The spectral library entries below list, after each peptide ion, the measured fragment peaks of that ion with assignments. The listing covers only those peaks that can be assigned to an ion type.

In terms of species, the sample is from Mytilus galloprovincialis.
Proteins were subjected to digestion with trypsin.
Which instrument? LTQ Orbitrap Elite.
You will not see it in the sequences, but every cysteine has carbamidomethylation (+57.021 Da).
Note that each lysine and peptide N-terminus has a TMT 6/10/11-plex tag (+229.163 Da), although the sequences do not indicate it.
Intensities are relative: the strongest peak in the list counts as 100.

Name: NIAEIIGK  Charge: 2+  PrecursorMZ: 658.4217
[230.1702:100] = cleaved tag;[316.2180:16] = a1+;[344.2131:46] = b1+;[376.2762:20] = y1+;[429.3018:15] = a2+;[433.2964:25] = y2+;[457.2973:28] = b2+;[528.3336:15] = b3+;[546.3809:20] = y3+;[742.4626:10] = a5+;
[770.4601:17] = b5+;[859.5382:11] = y6+
How sure: 0.95

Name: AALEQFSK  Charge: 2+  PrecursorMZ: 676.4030
[120.0812:3] = immonium F;[230.1700:100] = cleaved tag;[273.2123:22] = a1+;[301.2071:30] = b1+;[344.2488:11] = a2+;[372.2440:38] = b2+;[376.2763:13] = y1+;[457.3316:6] = a3+;[463.3067:16] = y2+;[485.3279:22] = b3+;
[586.3747:9] = a4+;[610.3748:10] = y3+;[614.3702:31] = b4+;[714.4301:7] = a5+;[721.4051:4] = y4-NH3+;[738.4315:11] = y4+;[742.4293:21] = b5+;[867.4773:11] = y5+;[889.4901:3] = b6+;[980.5661:8] = y6+;
[1351.7949:14] = parent+
How sure: 0.99

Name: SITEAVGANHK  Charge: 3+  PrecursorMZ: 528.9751
[102.0546:9] = immonium E;[110.0711:28] = immonium H;[157.0971:2] = int VG;[228.1342:2] = int AVG;[230.1699:53] = cleaved tag;[231.0981:2] = int TE;[252.1091:2] = int NH;[289.2072:5] = a1+;[314.1922:2] = y3++;[317.2023:16] = b1+;
[341.1967:3] = y4-NH3++;[369.7077:6] = y5-NH3++;[376.2753:61] = y1+;[402.2917:9] = a2+;[430.2862:26] = b2+;[503.3385:3] = a3+;[513.3325:62] = y2+;[531.3334:28] = b3+;[610.3511:10] = y3-NH3+;[627.3773:14] = y3+;
[632.3816:20] = a4+;[642.3661:7] = b4-H2O+;[660.3762:100] = b4+;[698.4151:6] = y4+;[703.4190:14] = a5+;[713.4012:2] = b5-H2O+;[731.4141:76] = b5+;[738.4076:10] = y5-NH3+;[755.4358:19] = y5+;[802.4890:4] = a6+;
[830.4807:11] = b6+;[854.5042:3] = y6+;[887.5035:18] = b7+;[930.5460:3] = a8+;[958.5406:4] = b8+;[1054.5785:2] = y8+
How sure: 0.99

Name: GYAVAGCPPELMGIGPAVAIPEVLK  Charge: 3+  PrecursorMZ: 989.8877
[169.0974:9] = int PA;[195.1129:10] = int PP;[226.1193:9] = int GPA;[230.1701:23] = cleaved tag;[268.1655:12] = int IGP;[324.1558:31] = int PPE;[326.1717:5] = int PEV;[339.2036:14] = int IGPA;[340.1860:7] = int PEL;[376.2752:34] = y1+;
[422.2617:5] = a2+;[437.2398:12] = int PPEL;[450.2545:9] = b2+;[489.3604:18] = y2+;[521.2924:22] = b3+;[568.2781:6] = int PPELM;[588.4258:12] = y3+;[592.3656:6] = a4+;[620.3618:37] = b4+;[625.2996:5] = int PPELMG;
[691.3982:17] = b5+;[717.4688:10] = y4+;[748.4146:28] = b6+;[814.5245:86] = y5+;[880.4545:37] = a7+;[908.4512:100] = b7+;[927.6054:14] = y6+;[1231.5869:9] = b10+;[1344.6665:8] = b11+
How sure: 0.99